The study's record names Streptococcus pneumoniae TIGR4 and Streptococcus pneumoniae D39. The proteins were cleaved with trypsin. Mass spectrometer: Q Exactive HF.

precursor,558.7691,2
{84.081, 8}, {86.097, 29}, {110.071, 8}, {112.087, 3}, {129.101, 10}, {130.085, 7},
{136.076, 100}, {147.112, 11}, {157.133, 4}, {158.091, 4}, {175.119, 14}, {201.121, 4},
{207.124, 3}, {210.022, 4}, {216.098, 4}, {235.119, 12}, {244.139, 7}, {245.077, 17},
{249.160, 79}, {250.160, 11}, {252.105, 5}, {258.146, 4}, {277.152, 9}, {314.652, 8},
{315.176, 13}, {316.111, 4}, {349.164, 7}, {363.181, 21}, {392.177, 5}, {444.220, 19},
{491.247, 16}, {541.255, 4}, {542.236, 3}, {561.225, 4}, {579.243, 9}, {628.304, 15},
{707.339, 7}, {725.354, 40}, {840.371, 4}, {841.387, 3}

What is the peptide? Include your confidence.
#1 YIDPHNTEK	0.99

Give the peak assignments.
136.076 imm(Y); 249.160 a2; 725.354 y6; 86.097 imm(L/I); 363.181 y6++; 491.247 y4; 628.304 y5; 235.119 int. PH; 147.112 y1; 129.101 y1-H2O; 277.152 b2; 84.081 imm(K-NH3); 314.652 y5++; 110.071 imm(H); 130.085 y1-NH3; 707.339 y6-H2O; 392.177 b3; 840.371 y7; 216.098 int. NT; 258.146 y2-H2O; 841.387 b7; 207.124 int. PH-CO

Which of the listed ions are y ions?
y1, y4, y5, y6 and y7.

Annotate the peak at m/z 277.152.
Ion: b2. m/z: 277.152. Corresponds to the first 2 residues (YI), charge 1+.